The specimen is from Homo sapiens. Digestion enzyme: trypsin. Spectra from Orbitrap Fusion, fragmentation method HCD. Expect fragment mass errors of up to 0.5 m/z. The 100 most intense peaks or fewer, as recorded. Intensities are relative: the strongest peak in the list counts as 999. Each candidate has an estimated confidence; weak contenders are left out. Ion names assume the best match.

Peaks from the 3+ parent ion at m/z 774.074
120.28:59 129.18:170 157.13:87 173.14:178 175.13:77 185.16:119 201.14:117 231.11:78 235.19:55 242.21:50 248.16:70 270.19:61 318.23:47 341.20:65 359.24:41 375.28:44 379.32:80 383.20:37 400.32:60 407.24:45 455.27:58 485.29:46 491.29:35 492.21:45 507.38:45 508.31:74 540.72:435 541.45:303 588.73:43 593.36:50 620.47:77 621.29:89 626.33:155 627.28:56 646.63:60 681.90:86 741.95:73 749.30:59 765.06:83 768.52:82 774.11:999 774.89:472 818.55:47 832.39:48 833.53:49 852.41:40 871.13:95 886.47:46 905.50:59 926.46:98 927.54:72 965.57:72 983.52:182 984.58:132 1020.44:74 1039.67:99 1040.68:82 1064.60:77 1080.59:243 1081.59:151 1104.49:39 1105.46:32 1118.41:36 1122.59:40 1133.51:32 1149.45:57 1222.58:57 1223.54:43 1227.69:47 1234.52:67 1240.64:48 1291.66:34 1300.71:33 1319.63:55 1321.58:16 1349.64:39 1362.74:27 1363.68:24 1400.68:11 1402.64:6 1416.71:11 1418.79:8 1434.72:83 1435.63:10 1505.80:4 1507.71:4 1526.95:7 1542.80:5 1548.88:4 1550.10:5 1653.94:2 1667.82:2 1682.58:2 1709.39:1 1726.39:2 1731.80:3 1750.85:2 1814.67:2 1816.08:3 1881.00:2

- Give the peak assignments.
  175.13 -> y1, 400.32 -> y4, 626.33 -> y6, 886.47 -> y8, 983.52 -> y9, 492.21 -> y9 2+, 1080.59 -> y10, 540.72 -> y10 2+, 1227.69 -> y11, 1104.49 -> y19 2+, 242.21 -> b2, 379.32 -> b3, 507.38 -> b4, 749.30 -> b6, 375.28 -> b6 2+, 1240.64 -> b10, 621.29 -> b10 2+, 1434.72 -> b12, 157.13 -> y1-H2O, 383.20 -> y4-NH3, 1222.58 -> b10-H2O, 1319.63 -> b11-H2O, 1416.71 -> b12-H2O, 1064.60 -> b19-H2O 2+, 627.28 -> y6 M+1, 984.58 -> y9 M+1, 1081.59 -> y10 M+1, 1223.54 -> b10-H2O M+1, 1435.63 -> b12 M+1

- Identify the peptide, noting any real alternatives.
  1) IQHQLESEKFPPLFPEGPAR	very high